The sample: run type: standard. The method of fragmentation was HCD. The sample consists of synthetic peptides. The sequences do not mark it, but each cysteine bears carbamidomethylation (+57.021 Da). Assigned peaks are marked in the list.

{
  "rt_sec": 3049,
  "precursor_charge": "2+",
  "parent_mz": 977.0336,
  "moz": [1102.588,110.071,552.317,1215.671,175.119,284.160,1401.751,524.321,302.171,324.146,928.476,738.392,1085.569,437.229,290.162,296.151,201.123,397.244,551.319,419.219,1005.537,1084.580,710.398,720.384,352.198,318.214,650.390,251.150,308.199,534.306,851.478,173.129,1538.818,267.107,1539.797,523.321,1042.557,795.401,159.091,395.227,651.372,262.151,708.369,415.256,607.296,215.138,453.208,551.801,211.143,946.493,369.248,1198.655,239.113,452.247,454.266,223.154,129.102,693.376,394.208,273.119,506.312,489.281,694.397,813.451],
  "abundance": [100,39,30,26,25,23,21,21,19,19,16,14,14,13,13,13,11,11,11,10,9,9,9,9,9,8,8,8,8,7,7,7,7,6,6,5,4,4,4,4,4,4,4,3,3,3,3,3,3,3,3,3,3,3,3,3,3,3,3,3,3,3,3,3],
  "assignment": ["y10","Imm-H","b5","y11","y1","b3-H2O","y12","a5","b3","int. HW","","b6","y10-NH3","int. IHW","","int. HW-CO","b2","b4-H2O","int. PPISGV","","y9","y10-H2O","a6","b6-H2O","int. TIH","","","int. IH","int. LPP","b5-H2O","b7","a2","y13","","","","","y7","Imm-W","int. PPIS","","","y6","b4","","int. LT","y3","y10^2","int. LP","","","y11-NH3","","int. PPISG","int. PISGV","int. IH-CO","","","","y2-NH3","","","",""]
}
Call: SLTIHWLPPISGVVYDR (secure, 99%)
Chemical formula: C92H141N23O24
Precursor mass error: +0.3 ppm
Bonds covered: 11 of 16
Order not fixed by the main ion series: S1-L2, P9-I10, G12-V14, Y15-D16